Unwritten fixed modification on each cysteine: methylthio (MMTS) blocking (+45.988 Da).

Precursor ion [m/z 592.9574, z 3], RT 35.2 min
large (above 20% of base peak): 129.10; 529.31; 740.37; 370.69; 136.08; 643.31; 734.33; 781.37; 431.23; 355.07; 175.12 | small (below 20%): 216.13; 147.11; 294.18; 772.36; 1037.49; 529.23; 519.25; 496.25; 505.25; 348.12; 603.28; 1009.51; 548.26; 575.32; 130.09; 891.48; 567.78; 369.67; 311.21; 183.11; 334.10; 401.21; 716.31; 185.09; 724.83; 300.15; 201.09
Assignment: SKIQDKEGIPPDQQR, carrying a calcium ion in place of two protons (+37.947 Da) at an undetermined site
Match probability: 0.90
Precursor neutral mass: 1775.850 Da
Ion assignments: 175.12 (y1) | 216.13 (b2) | 311.21 (b3-H2O) | 370.69 (y6 2+) | 431.23 (y3) | 519.25 (b9 2+) | 529.23 (y4-NH3) | 567.78 (b10 2+) | 603.28 (y10 2+) | 643.31 (y5) | 716.31 (y12-NH3 2+) | 724.83 (y12 2+) | 740.37 (y6) | 772.36 (y13-H2O 2+) | 781.37 (y13 2+) | 1037.49 (b9)

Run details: The sample was taken from Saccharomyces cerevisiae. Recorded for this sample: material: whole cell lysate, affinity pulldown eluate; medium: YPD; time: mid-exponential phase. The digestion used trypsin. Instrument of acquisition: Q Exactive.